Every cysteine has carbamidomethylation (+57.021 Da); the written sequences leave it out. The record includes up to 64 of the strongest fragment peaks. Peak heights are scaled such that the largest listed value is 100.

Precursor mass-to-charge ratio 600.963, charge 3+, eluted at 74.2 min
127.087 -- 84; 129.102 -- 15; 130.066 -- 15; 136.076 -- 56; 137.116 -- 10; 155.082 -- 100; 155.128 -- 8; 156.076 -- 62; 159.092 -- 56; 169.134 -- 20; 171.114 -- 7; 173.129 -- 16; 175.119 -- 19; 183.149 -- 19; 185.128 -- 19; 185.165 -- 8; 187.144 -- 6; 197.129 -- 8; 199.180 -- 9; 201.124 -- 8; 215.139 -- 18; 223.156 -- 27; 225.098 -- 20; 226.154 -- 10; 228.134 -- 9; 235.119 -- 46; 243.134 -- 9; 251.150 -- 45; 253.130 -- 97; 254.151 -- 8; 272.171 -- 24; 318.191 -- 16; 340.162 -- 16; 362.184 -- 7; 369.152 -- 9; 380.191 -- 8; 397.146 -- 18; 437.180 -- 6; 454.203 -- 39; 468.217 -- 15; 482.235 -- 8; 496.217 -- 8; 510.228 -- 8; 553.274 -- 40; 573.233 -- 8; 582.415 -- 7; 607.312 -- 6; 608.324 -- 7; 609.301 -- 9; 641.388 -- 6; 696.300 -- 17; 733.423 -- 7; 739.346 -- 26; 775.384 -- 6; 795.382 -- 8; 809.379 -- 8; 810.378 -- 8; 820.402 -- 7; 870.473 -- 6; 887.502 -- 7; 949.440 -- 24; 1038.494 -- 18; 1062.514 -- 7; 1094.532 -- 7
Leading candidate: GPVGDSHLGEIWVNSPH, 99%
Explained intensity: 66%
From protein: Disco-interacting protein 2 homolog B (DIP2B, Q9P265)
Taxon: Homo sapiens
Annotated peaks:
ion	m/z
y1	156.076
y2	253.130
y3	340.162
y4	454.203
y5	553.274
y6	739.346
y9	1038.494
b2	155.082
b3	254.151
b9	820.402
b10	949.440
b11	1062.514
y2-H2O	235.119
y4-NH3	437.180
y8-H2O^2+	482.235
a2	127.087
a3	226.154
int. PV-CO	169.134
int. LG	171.114
int. PV	197.129
int. EI-CO	215.139
int. HL-CO	223.156
int. SH	225.098
int. EI	243.134
int. HL	251.150
int. GDSH	397.146
immonium W	159.092

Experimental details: The sample originates from Homo sapiens. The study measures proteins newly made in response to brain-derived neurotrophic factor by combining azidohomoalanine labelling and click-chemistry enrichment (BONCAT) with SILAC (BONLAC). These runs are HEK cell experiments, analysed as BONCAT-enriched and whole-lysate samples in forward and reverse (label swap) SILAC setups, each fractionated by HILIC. Recorded for this sample: material: cultured cells; fraction: HILIC fraction 9. The fragmentation method was HCD.